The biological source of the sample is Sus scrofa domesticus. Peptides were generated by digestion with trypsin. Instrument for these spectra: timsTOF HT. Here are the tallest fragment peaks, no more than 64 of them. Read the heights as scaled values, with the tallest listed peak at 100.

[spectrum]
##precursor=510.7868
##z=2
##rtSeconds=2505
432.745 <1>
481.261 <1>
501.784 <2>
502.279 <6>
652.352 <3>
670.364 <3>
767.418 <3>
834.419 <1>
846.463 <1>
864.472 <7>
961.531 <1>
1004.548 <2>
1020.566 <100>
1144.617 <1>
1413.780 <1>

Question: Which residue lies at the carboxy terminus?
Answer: Arginine, written R.

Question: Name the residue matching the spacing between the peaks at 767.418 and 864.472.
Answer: The peaks are 97.054 apart, matching proline (P) with residue mass 97.053.

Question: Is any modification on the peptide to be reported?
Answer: No modification to report.

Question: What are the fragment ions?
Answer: [(432.745, "y8^2+"), (501.784, "p-H2O^2+"), (502.279, "p-NH3^2+"), (652.352, "b6"), (670.364, "y6"), (767.418, "y7"), (846.463, "b8"), (864.472, "y8"), (1020.566, "p")]

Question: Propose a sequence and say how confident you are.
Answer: RPPPFGPPR
Assignment confidence: confident

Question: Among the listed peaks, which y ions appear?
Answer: y6, y7 and y8.

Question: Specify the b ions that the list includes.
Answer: b6 and b8.